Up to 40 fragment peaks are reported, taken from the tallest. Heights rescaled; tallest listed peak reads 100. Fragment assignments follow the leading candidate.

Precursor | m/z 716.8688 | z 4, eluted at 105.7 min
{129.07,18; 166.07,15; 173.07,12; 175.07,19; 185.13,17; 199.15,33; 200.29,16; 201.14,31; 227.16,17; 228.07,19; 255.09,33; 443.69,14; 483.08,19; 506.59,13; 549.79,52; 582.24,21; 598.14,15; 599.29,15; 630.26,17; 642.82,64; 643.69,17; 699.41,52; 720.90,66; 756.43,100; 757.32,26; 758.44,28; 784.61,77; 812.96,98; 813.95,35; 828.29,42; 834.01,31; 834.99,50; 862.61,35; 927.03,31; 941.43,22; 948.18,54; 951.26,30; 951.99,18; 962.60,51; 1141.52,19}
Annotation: y1 at 175.07 | y7(2+) at 443.69 | y9(2+) at 549.79 | y10(2+) at 642.82 | y11(2+) at 699.41 | y12(2+) at 756.43 | y13(2+) at 812.96 | y14(2+) at 862.61 | y15(2+) at 927.03 | y16(2+) at 962.60 | b2 at 227.16 | b8 at 828.29 | b9 at 941.43 | b11 at 1141.52 | a2 at 199.15
Rank 1: LIDQGDDAIAEVLNLWPDADRQQLR
ID confidence: near certain
Calculated monoisotopic mass: 2863.4464 Da | Precursor mass error: -0.1 ppm | Share of listed intensity explained: 48% | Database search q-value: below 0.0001 | Measured neutral mass: 2863.446 Da

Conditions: The enzyme used for digestion was trypsin. For these measurements the instrument was Orbitrap Fusion and fragmentation was done by HCD. Fragment tolerance: 0.5 m/z.